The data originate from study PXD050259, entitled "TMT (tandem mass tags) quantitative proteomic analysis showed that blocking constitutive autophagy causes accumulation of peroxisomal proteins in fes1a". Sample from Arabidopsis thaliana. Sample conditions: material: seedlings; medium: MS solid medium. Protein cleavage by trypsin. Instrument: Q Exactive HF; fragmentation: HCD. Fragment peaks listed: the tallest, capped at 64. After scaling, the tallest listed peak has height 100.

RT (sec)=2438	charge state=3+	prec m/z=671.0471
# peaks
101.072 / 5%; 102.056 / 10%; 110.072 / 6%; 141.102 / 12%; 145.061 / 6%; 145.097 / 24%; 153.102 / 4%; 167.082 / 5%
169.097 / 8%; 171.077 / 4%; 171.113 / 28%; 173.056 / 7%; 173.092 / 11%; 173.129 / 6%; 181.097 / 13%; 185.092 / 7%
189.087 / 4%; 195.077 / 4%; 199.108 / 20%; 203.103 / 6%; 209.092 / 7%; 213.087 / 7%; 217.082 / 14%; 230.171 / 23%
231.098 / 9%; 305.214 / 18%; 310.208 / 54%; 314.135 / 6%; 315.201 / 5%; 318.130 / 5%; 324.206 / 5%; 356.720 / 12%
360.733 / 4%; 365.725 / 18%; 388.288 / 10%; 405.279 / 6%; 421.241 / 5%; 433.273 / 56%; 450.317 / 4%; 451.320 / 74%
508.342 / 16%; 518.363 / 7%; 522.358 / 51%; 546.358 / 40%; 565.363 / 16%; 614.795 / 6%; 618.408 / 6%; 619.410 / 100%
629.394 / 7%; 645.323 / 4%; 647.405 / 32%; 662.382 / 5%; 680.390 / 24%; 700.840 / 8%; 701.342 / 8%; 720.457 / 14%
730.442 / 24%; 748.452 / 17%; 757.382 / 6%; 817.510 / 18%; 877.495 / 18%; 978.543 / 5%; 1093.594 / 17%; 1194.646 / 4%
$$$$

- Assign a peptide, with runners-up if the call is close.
  #1 (+304.21)-QITTETDTPTPAK(+304.21) 0.99

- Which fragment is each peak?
  - 619.41: y3
- 451.32: y1
- 433.27: b1
- 310.21: y3^2+
- 522.36: y2
- 546.36: b2
- 647.41: b3
- 171.11: internal TP-CO
- 730.44: b4-H2O
- 199.11: internal TP
- 877.50: b5
- 305.21: tag ion
- 817.51: y5
- 748.45: b4
- 217.08: internal TD
- 720.46: y4
- 181.10: internal TP-H2O
- 141.10: internal PA-CO
- 102.06: immonium E
- 231.10: internal TE
- 169.10: internal PA
- 518.36: a2
- 629.39: b3-H2O
- 213.09: internal TE-H2O
- 185.09: internal TT-H2O
- 314.14: internal DTP
- 203.10: internal TT
- 405.28: a1
- 318.13: internal TDT
- 101.07: immonium Q
- 978.54: b6
- 360.73: y4^2+
- 189.09: internal TD-CO

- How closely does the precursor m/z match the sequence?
  The calculated value is m/z 671.0450, and the resulting error is +3.2 ppm.